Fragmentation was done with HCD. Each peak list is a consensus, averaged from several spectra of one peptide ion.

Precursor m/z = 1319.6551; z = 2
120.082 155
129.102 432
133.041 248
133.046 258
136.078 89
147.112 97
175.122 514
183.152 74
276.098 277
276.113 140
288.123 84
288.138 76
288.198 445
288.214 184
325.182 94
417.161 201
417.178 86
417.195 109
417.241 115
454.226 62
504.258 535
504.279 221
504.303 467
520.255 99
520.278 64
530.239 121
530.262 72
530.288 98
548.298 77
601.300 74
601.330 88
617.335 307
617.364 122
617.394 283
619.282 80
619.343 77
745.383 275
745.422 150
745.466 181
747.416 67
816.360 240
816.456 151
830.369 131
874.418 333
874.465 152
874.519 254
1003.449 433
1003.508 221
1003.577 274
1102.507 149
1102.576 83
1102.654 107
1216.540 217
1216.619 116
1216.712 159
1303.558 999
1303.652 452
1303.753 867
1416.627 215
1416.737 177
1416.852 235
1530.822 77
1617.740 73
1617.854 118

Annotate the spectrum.
120.082 imm F, 175.122 y1, 288.123 GTE internal, 288.138 b3-H2O, 417.178 b4-H2O, 504.279 y4, 530.262 b5-H2O, 601.300 b6-H2O, 617.364 y5, 745.422 y6, 874.465 y7, 1003.508 y8, 1102.576 y9, 1216.619 y10, 1303.652 y11, 1416.737 y12

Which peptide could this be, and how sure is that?
FGTELAQM(ox)QSLISNVEEQLSEIR 99%

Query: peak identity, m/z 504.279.
The ion observed at m/z 504.279 is y4. It represents the last 4 residues (SEIR), charge 1+.

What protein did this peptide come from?
Keratin, type I cuticular Ha8 (KRT38, O76015), residues 355 to 377.